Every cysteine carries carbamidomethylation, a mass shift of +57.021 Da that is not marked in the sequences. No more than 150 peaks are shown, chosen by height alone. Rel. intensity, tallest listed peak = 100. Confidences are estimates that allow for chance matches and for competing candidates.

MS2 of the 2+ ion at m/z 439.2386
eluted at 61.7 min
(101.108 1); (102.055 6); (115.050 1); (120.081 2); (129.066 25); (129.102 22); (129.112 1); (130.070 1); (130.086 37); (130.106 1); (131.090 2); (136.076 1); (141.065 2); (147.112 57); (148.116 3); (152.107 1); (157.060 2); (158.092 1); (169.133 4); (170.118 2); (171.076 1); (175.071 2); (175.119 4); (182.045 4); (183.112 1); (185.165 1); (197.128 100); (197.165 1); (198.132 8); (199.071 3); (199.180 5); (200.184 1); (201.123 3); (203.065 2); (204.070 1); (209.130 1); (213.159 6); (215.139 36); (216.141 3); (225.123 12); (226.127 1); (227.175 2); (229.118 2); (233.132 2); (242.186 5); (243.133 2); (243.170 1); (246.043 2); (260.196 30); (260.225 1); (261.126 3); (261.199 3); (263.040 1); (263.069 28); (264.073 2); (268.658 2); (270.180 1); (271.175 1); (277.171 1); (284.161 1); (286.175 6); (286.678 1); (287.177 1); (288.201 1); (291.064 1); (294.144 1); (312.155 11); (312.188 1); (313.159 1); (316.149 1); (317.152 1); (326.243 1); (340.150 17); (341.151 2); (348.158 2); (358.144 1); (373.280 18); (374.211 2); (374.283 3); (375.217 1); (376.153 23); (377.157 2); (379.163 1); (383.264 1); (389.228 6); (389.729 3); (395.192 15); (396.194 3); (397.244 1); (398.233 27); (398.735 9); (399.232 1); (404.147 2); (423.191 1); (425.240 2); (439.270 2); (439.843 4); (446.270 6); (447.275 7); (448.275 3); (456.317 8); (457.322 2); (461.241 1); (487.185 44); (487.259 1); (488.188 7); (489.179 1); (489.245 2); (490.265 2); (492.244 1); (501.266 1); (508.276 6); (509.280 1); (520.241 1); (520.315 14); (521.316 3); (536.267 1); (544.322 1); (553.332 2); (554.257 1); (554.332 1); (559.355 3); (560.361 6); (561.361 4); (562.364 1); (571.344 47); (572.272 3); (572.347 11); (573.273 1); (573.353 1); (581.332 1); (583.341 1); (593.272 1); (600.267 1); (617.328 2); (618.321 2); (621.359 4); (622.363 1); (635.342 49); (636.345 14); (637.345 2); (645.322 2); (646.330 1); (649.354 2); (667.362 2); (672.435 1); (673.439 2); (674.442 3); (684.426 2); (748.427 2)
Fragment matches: y1 147.11; y2 260.20; y3 373.28; y4 520.32; y5 635.34; y6 748.43; b2 243.13; y1-H2O 129.10; y1-NH3 130.09; y2-H2O 242.19; y2-NH3 243.17; y4-CH4SO 456.32; y5-CH4SO 571.34; y5-H2O 617.33; y5-NH3 618.32; y6-CH4SO 684.43; b2-H2O 225.12; b3-H2O 340.15; b4-H2O 487.19; b5-H2O 600.27; b6-CH4SO 667.36; a1 102.06; a2 215.14; internal-LL-CO 199.18; internal-ID-CO 201.12; internal-LL 227.18; internal-ID 229.12; internal-M(ox)L-CO 233.13; internal-M(ox)L 261.13; internal-DM(ox) 263.07; internal-M(ox)LL 374.21; internal-IDM(ox) 376.15; imm. K 101.11; y1-NH3 iso1 131.09; y1 iso1 148.12; internal-LL-CO iso1 200.18; a2 iso1 216.14; b2-H2O iso1 226.13; y2 iso1 261.20; internal-DM(ox) iso1 264.07; b3-H2O iso1 341.15; y3 iso1 374.28; internal-M(ox)LL iso1 375.22; internal-IDM(ox) iso1 377.16; y4-CH4SO iso1 457.32; b4-H2O iso1 488.19; y4 iso1 521.32; y5-CH4SO iso1 572.35; y5-CH4SO iso2 573.35; y5 iso1 636.35; y5 iso2 637.35
Rank 1: EIDM(ox)LLK
Conf.: 99%
Mods: oxidation on M4
Elemental formula: C38H68N8O13S
Share of listed intensity explained: 60%
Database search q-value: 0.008
Protein's organism: Homo sapiens
Likely interfering peptide: SDLLSAIR [z=2] - y1 175.12; b2 203.07; y2 288.20; b3 316.15; y4 446.27; y5 559.36; y6 672.44

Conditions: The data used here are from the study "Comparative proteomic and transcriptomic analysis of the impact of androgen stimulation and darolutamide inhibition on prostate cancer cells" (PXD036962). The sample is from Homo sapiens. Sample details: strain: VCaP; material: prostate cancer cell line. Digestion of the proteins employed trypsin. The peptide ions were fragmented by HCD; the mass spectrometer was Q Exactive Plus.